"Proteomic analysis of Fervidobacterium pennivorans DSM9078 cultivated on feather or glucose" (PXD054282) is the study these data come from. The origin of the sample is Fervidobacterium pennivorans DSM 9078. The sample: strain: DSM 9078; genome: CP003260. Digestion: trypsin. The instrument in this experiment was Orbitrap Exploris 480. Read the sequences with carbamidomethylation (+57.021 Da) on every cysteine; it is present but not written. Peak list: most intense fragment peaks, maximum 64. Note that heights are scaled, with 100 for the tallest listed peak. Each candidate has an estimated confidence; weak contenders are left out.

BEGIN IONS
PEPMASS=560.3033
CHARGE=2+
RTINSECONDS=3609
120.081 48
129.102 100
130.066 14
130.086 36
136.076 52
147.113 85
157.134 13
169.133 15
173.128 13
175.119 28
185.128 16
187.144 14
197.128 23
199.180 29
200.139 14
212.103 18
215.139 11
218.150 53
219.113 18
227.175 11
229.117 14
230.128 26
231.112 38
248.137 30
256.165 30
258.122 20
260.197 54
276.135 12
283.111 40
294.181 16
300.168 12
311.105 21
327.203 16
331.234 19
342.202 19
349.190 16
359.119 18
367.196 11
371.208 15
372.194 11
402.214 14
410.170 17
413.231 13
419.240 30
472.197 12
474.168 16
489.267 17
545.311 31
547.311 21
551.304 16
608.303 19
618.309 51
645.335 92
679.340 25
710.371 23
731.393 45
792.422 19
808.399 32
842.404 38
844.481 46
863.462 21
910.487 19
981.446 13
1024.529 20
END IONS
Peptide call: QFLIENDIK
P(correct): 99%
Modified residues: none | Molecular formula: C51H82N12O16 | Monoisotopic mass: 1118.5972 Da | Precursor error: -4.6 ppm | Intensity explained: 38% | Bond coverage: 6 of 8 | Source protein: Glycosyl transferase (Ferpe_0112, H9U9T0) | Position in protein: 170-178 | Protein's organism: Fervidobacterium pennivorans | Observed mass: 1118.592 Da | Order taken from the database: Q1-F2, N6-D7
Fragment ions: 120.08 Imm-F, 129.10 y1-H2O, 130.09 y1-NH3, 147.11 y1, 248.14 a2, 258.12 b2-H2O, 260.20 y2, 276.14 b2, 359.12 END internal, 371.21 b3-H2O, 372.19 b3-NH3, 489.27 y4, 551.30 p-H2O 2+, 618.31 y5, 731.39 y6, 842.40 b7-H2O, 844.48 y7
Further peaks fit a co-eluting peptide: AAIALAAGADFK (2+), giving 256.17 b3, 294.18 y2, 327.20 b4, 608.30 y6, 679.34 y7, 792.42 y8, 863.46 y9